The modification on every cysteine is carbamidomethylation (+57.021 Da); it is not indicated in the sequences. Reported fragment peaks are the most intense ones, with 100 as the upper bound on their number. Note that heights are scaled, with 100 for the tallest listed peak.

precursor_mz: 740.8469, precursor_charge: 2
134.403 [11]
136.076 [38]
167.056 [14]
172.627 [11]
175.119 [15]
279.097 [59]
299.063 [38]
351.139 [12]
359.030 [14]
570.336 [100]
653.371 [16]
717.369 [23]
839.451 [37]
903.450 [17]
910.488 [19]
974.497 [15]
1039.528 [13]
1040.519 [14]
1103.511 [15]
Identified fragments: 175.119 is y1, 570.336 is y5, 717.369 is y6, 903.450 is y7, 974.497 is y8, 1103.511 is y9, 279.097 is b2, 653.371 is y6-CH4SO, 839.451 is y7-CH4SO, 910.488 is y8-CH4SO, 1039.528 is y9-CH4SO, 136.076 is Imm-Y
Top hit: YDVEAWM[Oxidation]PGLQR
P(correct): 99%
Mods: oxidation on M7 | Chemical formula: C66H97N17O20S | Calculated mass: 1479.6816 Da | Matched intensity: 76% | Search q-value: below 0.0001 | Precursor neutral mass: 1479.679 Da

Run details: The sample derives from Chlamydomonas reinhardtii. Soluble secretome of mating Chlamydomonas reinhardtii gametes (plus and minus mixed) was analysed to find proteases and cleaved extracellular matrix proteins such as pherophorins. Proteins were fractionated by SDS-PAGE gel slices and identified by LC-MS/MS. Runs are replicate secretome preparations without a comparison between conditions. Sample conditions: material: soluble secretome of mating gametes; extract: SDS-PAGE gel slice, tryptic digest. Proteins were subjected to digestion with trypsin. Spectra were acquired on Orbitrap Fusion.